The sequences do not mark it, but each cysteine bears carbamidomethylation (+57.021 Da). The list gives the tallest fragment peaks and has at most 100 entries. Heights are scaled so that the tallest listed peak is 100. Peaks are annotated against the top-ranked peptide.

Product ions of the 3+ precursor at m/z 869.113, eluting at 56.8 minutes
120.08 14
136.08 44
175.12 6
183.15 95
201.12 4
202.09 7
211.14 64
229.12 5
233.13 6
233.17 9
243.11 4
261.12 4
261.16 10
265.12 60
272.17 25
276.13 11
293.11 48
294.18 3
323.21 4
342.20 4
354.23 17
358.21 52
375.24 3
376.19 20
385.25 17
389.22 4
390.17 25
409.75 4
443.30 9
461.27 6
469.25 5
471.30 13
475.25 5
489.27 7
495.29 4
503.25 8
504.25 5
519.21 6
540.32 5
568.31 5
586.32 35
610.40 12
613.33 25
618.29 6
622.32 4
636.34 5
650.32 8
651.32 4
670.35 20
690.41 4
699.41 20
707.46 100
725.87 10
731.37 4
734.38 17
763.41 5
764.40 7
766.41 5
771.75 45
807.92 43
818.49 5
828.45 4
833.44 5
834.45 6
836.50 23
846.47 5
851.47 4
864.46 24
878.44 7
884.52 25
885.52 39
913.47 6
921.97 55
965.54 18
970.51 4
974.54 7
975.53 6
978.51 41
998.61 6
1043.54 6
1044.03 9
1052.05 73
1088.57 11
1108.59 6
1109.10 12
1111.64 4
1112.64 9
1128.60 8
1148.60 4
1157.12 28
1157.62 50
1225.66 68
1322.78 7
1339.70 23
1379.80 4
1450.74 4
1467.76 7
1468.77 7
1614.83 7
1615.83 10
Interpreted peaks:
  175.12 y1 +R
  272.17 y2 +P
  385.25 y3 +L
  610.40 y5 +PK
  707.46 y6 +P
  354.23 y6++
  836.50 y7 +E
  965.54 y8 +E
  1128.60 y9 +Y
  1225.66 y10 +P
  613.33 y10++
  1339.70 y11 +N
  670.35 y11++
  1467.76 y12 +Q
  734.38 y12++
  1614.83 y13 +F
  807.92 y13++
  864.46 y14++ +I
  921.97 y15++ +D
  978.51 y16++ +L
  1052.05 y17++ +F
  1108.59 y18++ +I
  1157.12 y19++ +P
  771.75 y19+++
  293.11 b2 +YE
  390.17 b3 +P
  503.25 b4 +I
  650.32 b5 +F
  763.41 b6 +L
  818.49 y7-H2O
  409.75 y7-H2O++
  1450.74 y12-NH3
  725.87 y12-NH3++
  913.47 y15-NH3++
  1043.54 y17-NH3++
  1148.60 y19-NH3++
  265.12 a2
  475.25 a4
  183.15 PI-CO internal
  201.12 LD-CO internal
  211.14 PI internal
  229.12 LD internal
  233.13 PY-CO internal
  233.17 IF-CO internal
  243.11 QN internal
  261.12 PY internal
  261.16 IF internal
  276.13 FQ internal
  323.21 PPK internal
  342.20 LDI internal
  358.21 PIF internal
  376.19 FLD internal
  389.22 IFQ internal
  471.30 PIFL internal
  489.27 IFLD internal
  504.25 DIFQ internal
  519.21 PYEE internal
  586.32 PIFLD internal
  699.41 PIFLDI internal
  120.08 imm F
  136.08 imm Y
  1109.10 y18++ M+1
  1157.62 y19++ M+1
  1468.77 y12 M+1
  1615.83 y13 M+1
Ranking: {"YEPIFLDIFQNPYEEPPKLPR": "99%"}
PTMs: none | Molecular formula: C125H181N27O34 | Calculated monoisotopic mass: 2604.3264 Da | Intensity explained: 85% | Source protein: Retinoblastoma-like protein 1 (RBL1, P28749) | Residues: 139-159 | Organism: Homo sapiens | Observed mass: 2604.317 Da | Residues whose order the peaks leave open: Y1-E2, P17-K18

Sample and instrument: Origin (species): Homo sapiens. Digestion of the proteins employed trypsin. The peptide ions were fragmented by HCD.